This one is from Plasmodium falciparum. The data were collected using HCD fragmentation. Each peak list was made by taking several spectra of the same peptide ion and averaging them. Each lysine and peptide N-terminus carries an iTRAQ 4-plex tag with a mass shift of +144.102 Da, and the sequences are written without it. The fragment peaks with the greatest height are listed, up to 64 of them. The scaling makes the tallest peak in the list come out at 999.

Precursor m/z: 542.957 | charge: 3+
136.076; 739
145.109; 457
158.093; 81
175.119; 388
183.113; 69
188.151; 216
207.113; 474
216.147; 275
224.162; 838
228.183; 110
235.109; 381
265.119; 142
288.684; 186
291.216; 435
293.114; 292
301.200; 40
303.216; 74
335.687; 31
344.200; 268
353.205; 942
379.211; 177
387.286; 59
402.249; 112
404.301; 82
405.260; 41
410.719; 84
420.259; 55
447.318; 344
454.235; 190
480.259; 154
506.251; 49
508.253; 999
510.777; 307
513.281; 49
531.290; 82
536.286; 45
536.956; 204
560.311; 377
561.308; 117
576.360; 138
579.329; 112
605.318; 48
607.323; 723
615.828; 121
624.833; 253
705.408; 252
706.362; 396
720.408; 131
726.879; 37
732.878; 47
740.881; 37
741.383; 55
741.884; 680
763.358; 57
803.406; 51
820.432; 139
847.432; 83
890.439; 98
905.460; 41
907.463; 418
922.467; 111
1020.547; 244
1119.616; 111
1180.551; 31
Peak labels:
| m/z | ion |
|---|---|
| 136.076 | immonium Y |
| 145.109 | tag ion |
| 158.093 | y1-NH3 |
| 175.119 | y1 |
| 188.151 | a1 |
| 216.147 | b1 |
| 224.162 | y2²⁺ |
| 265.119 | int YE-CO |
| 288.684 | y3²⁺ |
| 293.114 | int YE |
| 344.200 | y4-H2O²⁺ |
| 353.205 | y4²⁺ |
| 379.211 | b2 |
| 402.249 | int EK |
| 410.719 | y5²⁺ |
| 447.318 | y2 |
| 454.235 | y6²⁺ |
| 480.259 | a3 |
| 508.253 | b3 |
| 510.777 | y7²⁺ |
| 513.281 | int EEK-H2O |
| 531.290 | int EEK |
| 536.956 | prec-H2O³⁺ |
| 560.311 | y8²⁺ |
| 576.360 | y3 |
| 579.329 | a4 |
| 607.323 | b4 |
| 615.828 | y9-H2O²⁺ |
| 624.833 | y9²⁺ |
| 705.408 | y4 |
| 706.362 | y10²⁺ |
| 720.408 | b5 |
| 726.879 | b10²⁺ |
| 803.406 | y5-NH3 |
| 820.432 | y5 |
| 890.439 | y6-NH3 |
| 907.463 | y6 |
| 922.467 | b7 |
| 1020.547 | y7 |
| 1119.616 | y8 |
| 1180.551 | b9 |
Putative peptide: AYEVLSDEEKR [0.99]
Theoretical neutral mass: 1625.8504 Da